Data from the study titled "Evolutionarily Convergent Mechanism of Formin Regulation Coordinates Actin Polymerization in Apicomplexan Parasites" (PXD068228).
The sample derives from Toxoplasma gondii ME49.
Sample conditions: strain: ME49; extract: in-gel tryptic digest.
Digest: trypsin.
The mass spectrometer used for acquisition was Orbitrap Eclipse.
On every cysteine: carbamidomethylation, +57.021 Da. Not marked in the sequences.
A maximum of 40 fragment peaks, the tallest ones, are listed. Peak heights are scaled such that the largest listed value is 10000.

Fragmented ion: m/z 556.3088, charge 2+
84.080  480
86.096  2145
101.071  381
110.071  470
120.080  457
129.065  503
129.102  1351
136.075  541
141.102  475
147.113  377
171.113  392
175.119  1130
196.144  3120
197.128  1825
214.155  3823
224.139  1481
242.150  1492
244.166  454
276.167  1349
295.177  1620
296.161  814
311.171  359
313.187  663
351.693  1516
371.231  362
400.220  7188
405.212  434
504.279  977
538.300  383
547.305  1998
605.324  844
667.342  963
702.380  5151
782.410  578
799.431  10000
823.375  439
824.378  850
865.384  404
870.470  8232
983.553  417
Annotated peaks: 175.119: y1+ +R, 276.167: y2+ +T, 405.212: y3+ +E, 504.279: y4+ +V, 605.324: y5+ +T, 702.380: y6+ +P, 351.693: y6++, 799.431: y7+ +P, 400.220: y7++, 870.470: y8+ +A, 983.553: y9+ +I, 242.150: b2+ +QI, 313.187: b3+ +A, 782.410: y7-NH3+, 224.139: b2-H2O+, 295.177: b3-H2O+, 296.161: b3-NH3+, 101.071: a1+, 214.155: a2+, 547.305: precursor-H2O++, 86.096: L/I immonium
Best candidate: QIAPPTVETR
Estimated confidence: 0.99
Matched intensity: 79% | Cleavages seen: 9 of 9 | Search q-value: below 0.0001 | Taxon: Toxoplasma gondii | Neutral mass: 1110.603 Da | Residues the ladder does not order: none